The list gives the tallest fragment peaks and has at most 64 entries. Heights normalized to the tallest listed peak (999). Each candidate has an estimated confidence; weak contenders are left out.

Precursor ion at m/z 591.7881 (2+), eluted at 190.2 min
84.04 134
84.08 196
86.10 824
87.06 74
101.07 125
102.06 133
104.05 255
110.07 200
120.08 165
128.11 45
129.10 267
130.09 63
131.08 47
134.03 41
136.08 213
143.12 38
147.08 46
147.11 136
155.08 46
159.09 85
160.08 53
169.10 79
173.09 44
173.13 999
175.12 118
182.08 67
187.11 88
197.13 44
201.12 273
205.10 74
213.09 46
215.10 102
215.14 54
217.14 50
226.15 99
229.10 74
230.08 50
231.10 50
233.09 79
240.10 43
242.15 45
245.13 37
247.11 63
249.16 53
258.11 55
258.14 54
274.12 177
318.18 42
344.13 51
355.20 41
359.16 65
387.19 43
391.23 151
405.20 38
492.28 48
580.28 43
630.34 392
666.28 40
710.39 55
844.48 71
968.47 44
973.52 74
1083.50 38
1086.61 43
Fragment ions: 147.11 -> y1 +K, 391.23 -> y3 +PF, 492.28 -> y4 +T, 710.39 -> y6 +FA, 968.47 -> y8 +EE, 1083.50 -> y9 +D, 215.10 -> b2 +VD, 129.10 -> y1-H2O, 130.09 -> y1-NH3, 187.11 -> a2, 84.04 -> E-H2O immonium, 84.08 -> K-NH3 immonium, 102.06 -> E immonium, 120.08 -> F immonium
Peptide call: VDEEFATPFK
Match confidence: good, 90%
Modified residues: none; Chemical formula: C55H79N11O18; Monoisotopic mass: 1181.5605 Da; Precursor error: +1.0 ppm; Intensity explained: 22%; Backbone bonds with an ion: 6 of 9; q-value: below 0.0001; Neutral mass: 1181.562 Da; Order not fixed by the main ion series: F5-A6, P8-F9
Apparently also in the isolation window: SIMTEQLETIPKEEK [z=3] - 201.12 -> b2, 405.20 -> y3, 630.34 -> y5, 844.48 -> y7, 973.52 -> y8, 1086.61 -> y9

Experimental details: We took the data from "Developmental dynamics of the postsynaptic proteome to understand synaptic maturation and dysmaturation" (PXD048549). Organisms in this study: Callithrix jacchus and Mus musculus. The sample: health: normal; time: adult; extract: postsynaptic density fraction. The enzyme used for digestion was trypsin. Data were collected with HCD fragmentation on Q Exactive HF-X.